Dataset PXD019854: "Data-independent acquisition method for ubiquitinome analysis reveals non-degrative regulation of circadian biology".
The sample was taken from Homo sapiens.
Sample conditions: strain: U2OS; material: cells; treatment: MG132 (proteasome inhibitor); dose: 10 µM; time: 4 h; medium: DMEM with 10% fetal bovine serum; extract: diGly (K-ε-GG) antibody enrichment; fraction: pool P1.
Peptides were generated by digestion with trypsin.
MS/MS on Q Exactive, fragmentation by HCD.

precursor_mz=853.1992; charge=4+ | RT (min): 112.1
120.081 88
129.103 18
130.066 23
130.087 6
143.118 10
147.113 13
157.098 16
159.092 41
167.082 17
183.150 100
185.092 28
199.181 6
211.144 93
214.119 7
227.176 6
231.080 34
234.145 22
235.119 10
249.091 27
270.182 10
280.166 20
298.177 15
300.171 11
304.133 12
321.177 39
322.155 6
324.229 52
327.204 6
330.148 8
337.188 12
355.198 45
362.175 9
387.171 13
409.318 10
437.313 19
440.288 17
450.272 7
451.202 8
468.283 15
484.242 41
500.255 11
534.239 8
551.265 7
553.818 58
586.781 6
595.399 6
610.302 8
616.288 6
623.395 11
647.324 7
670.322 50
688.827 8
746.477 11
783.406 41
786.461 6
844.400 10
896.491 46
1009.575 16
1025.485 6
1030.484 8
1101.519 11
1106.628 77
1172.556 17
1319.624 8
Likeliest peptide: FSPHFLDWAAFGVM[Oxidation]TLPSIGIPLLLWYSSK
Assignment confidence: 99%
Modified residues: oxidation on M14
Calculated monoisotopic mass: 3408.7621 Da
Error: +1.6 ppm
Cleavages seen: 16 of 29
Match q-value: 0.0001
Source protein: Translocon-associated protein subunit beta (SSR2, P43308)
Protein positions: 143-172
Precursor neutral mass: 3408.768 Da
Labelled peaks:
120.081 88 immonium F
129.103 18 y(1)-H2O
130.066 23 none
130.087 6 y(1)-NH3
143.118 10 none
147.113 13 y(1)
157.098 16 internal-GV
159.092 41 immonium W
167.082 17 internal-SP-H2O
183.150 100 internal-LP-CO
185.092 28 internal-SP
199.181 6 internal-LL-CO
211.144 93 internal-LP
214.119 7 none
227.176 6 internal-LL
231.080 34 internal-M[Oxidation]T-H2O
234.145 22 y(2)
235.119 10 internal-PH
249.091 27 internal-M[Oxidation]T
270.182 10 none
280.166 20 internal-LPS-H2O
298.177 15 internal-LPS
300.171 11 internal-LW
304.133 12 internal-GVM[Oxidation]
321.177 39 y(3)
322.155 6 none
324.229 52 internal-IPL
327.204 6 none
330.148 8 none
337.188 12 none
355.198 45 internal-PSIG
362.175 9 internal-M[Oxidation]TL
387.171 13 none
409.318 10 none
437.313 19 internal-IPLL
440.288 17 none
450.272 7 none
451.202 8 internal-FGVM[Oxidation]
468.283 15 internal-PSIGI
484.242 41 y(4)
500.255 11 none
534.239 8 none
551.265 7 b(9)²⁺
553.818 58 y(9)²⁺
586.781 6 b(10)²⁺
595.399 6 none
610.302 8 internal-PHFLD
616.288 6 b(5)
623.395 11 internal-PLLLW
647.324 7 none
670.322 50 y(5)
688.827 8 b(12)²⁺
746.477 11 none
783.406 41 y(6)
786.461 6 internal-PLLLWY
844.400 10 b(7)
896.491 46 y(7)
1009.575 16 y(8)
1025.485 6 none
1030.484 8 b(8)
1101.519 11 b(9)
1106.628 77 y(9)
1172.556 17 b(10)
1319.624 8 b(11)